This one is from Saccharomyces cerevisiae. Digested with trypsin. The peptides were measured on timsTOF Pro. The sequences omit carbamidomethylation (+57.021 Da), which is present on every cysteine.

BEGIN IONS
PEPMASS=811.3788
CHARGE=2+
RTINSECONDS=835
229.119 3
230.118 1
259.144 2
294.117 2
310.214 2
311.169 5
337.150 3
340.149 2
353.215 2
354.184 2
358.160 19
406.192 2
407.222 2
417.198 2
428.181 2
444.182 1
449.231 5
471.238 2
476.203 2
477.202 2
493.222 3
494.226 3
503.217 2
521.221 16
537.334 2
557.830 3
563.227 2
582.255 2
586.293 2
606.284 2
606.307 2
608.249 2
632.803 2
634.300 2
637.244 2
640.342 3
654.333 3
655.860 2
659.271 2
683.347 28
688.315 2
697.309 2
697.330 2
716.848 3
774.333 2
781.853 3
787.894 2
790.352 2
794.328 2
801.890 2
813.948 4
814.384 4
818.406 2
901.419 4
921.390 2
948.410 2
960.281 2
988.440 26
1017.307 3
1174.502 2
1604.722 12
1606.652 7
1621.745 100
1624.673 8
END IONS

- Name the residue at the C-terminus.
  Lysine [K].

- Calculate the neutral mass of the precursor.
  It is 1620.743 Da, since (m/z − 1.00728) × 2 gives that value.

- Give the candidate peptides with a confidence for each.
  1. DLEYISSMPHGSGTK | very high, 99%

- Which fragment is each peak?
  449.231 y5, 586.293 y6, 683.347 y7, 814.384 y8, 901.419 y9, 988.440 y10, 632.803 y12++, 697.330 y13++, 229.119 b2, 358.160 b3, 521.221 b4, 634.300 b5, 688.315 y13-H2O++, 340.149 b3-H2O, 503.217 b4-H2O, 790.352 b7-H2O, 921.390 b8-H2O, 1621.745 parent

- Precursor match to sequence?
  The computed m/z is 811.3800; the error is therefore -1.4 ppm.

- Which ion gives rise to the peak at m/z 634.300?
  Ion b5 is the peak at m/z 634.300: the first 5 residues (DLEYI), charge 1+.

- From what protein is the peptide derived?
  Putative zinc metalloprotease TRE2 (TRE2, Q08693), residues 179 to 193.